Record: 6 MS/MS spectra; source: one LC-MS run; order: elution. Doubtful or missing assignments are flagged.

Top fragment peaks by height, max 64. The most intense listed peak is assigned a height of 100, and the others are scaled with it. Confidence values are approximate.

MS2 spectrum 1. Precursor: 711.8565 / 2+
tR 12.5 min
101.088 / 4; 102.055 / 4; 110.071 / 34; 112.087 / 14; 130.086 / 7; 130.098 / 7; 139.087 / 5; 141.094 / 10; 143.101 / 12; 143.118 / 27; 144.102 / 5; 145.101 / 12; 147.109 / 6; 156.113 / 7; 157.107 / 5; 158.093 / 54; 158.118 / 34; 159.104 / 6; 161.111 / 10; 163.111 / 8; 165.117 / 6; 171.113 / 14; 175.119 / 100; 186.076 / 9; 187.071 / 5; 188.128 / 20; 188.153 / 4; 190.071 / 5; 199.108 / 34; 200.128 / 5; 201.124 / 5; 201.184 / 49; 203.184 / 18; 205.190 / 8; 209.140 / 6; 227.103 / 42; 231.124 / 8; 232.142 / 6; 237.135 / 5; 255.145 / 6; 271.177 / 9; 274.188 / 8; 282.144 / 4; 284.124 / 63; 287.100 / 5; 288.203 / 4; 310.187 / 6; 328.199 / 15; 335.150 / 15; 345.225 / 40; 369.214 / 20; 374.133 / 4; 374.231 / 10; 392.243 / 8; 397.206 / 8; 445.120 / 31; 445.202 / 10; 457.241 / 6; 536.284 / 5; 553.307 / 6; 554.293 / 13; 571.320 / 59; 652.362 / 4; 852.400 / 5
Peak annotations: -
Putative peptide: none found
Observed mass: 1421.698 Da

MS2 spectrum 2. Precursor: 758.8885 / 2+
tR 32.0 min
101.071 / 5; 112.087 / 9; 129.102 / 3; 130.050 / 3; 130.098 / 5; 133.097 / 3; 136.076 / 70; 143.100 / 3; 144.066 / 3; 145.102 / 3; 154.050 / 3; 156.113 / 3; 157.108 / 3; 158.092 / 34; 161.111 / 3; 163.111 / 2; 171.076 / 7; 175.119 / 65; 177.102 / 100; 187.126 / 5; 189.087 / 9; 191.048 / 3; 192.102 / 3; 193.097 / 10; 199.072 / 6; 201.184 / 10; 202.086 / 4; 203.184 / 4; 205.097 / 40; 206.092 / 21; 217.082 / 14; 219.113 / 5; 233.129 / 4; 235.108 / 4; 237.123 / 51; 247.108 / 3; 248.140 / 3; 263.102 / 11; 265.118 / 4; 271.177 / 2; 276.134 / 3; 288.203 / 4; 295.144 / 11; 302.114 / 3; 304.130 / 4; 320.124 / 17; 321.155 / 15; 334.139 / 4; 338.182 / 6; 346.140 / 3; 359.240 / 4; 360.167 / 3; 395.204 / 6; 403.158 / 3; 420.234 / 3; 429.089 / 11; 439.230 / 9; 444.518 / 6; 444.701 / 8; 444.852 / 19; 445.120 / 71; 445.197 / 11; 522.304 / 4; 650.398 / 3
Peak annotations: -
Putative peptide: no confident match
Observed mass: 1515.762 Da

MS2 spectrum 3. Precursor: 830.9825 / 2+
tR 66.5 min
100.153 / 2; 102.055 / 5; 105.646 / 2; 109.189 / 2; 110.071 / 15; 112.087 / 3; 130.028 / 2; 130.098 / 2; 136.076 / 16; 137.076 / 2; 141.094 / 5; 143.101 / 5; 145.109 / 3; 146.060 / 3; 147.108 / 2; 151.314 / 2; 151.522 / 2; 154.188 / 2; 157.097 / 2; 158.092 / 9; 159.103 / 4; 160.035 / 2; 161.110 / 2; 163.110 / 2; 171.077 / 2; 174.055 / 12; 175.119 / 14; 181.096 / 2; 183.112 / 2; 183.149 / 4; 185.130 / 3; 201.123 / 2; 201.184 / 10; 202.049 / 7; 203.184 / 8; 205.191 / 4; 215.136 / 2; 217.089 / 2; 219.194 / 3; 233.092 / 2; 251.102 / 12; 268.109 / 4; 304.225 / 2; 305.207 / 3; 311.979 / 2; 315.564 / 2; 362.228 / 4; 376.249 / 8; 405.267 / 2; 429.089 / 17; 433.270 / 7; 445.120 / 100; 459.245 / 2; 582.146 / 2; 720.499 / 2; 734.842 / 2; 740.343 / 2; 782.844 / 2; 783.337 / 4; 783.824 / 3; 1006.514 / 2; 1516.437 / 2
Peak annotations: -
Putative peptide: no peptide assigned
Observed mass: 1659.950 Da

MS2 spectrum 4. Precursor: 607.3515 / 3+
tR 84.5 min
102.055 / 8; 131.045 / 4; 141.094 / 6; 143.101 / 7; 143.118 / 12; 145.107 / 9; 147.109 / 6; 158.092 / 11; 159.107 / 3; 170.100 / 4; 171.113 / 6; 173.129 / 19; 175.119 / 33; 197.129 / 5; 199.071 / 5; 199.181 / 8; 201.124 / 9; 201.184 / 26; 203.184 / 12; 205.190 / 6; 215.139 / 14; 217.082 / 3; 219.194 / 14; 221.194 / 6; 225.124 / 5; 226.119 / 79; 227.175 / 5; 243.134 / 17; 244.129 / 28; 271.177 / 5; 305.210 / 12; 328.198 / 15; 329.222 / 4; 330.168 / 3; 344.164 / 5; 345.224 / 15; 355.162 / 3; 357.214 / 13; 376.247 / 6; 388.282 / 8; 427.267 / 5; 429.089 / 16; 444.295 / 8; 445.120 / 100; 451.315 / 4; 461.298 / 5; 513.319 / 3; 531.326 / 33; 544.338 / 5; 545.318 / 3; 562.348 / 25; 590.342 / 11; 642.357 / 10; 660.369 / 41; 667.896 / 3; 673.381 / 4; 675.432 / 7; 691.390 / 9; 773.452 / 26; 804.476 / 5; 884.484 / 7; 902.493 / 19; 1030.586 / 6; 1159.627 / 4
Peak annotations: -
Putative peptide: no confident match
Observed mass: 1819.033 Da

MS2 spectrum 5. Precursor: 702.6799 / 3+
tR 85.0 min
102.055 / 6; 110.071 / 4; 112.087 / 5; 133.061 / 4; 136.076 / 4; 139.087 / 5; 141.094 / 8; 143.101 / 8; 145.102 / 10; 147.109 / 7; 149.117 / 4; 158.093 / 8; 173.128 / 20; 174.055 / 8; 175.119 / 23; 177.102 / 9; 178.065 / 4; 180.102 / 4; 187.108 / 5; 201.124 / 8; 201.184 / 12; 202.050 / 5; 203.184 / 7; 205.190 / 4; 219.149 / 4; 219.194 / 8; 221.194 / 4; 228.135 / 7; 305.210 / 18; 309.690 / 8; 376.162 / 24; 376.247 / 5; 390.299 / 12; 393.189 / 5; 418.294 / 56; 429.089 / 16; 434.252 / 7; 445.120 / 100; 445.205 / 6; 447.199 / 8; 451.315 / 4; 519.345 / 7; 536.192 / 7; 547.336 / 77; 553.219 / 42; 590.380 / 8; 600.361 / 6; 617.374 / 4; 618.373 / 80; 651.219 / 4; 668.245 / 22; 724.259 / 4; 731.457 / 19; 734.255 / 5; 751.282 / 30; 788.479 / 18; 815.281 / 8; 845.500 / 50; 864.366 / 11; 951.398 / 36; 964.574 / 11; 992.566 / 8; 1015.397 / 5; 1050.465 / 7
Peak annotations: -
Putative peptide: not identified
Observed mass: 2105.018 Da

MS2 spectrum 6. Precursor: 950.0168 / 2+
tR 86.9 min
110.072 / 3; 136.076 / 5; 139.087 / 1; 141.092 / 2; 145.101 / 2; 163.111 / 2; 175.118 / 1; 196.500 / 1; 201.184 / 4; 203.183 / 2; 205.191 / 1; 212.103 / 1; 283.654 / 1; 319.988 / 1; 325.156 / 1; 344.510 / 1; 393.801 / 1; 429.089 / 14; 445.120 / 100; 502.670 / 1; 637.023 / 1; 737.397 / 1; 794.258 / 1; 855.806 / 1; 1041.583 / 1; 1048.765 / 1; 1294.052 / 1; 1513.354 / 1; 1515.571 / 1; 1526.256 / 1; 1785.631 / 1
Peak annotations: -
Putative peptide: no peptide assigned
Observed mass: 1898.019 Da

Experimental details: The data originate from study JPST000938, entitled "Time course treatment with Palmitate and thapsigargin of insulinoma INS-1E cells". Organism of origin: Rattus rattus. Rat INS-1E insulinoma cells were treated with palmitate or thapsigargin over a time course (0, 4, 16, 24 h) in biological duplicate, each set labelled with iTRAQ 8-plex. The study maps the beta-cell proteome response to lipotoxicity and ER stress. Recorded for this sample: material: INS-1E insulinoma cells; strain: INS-1E. Protein cleavage by trypsin. Instrument: LTQ Orbitrap Velos (fragmentation by HCD).